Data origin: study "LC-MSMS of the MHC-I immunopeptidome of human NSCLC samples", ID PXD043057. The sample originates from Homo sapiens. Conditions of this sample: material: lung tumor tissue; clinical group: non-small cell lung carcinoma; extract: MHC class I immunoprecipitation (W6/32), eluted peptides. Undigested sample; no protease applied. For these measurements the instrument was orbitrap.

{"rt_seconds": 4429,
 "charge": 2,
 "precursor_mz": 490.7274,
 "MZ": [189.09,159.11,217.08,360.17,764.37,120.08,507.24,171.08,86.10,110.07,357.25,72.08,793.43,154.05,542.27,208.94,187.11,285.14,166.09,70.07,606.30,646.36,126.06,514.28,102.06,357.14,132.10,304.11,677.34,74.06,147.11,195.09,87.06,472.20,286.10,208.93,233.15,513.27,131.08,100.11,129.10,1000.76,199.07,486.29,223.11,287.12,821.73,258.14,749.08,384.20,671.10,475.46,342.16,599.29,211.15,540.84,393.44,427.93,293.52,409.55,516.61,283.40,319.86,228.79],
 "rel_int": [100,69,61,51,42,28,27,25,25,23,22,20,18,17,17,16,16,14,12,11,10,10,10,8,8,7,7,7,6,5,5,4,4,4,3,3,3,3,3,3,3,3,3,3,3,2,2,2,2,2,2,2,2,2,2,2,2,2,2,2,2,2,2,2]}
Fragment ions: 189.09 a2, 217.08 b2, 360.17 y3, 764.37 y7, 120.08 immonium F, 507.24 y4, 110.07 immonium H, 72.08 immonium V, 285.14 internal FH, 166.09 y1, 606.30 y5, 102.06 immonium E, 357.14 b4-H2O, 304.11 b3, 677.34 y6, 195.09 internal HG, 286.10 b3-H2O, 199.07 b2-H2O, 223.11 y2, 258.14 internal SAV, 384.20 internal VFH, 342.16 y3-H2O
Best candidate: SESAVFHGF (confidence 0.99)
Theoretical neutral mass: 979.4399 Da
Precursor mass error: +0.3 ppm
Bond coverage: 7 of 8
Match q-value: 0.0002
Source protein: Integrin alpha-3 (ITGA3, P26006)
Organism: Homo sapiens
Order not shown by the fragments: S1-E2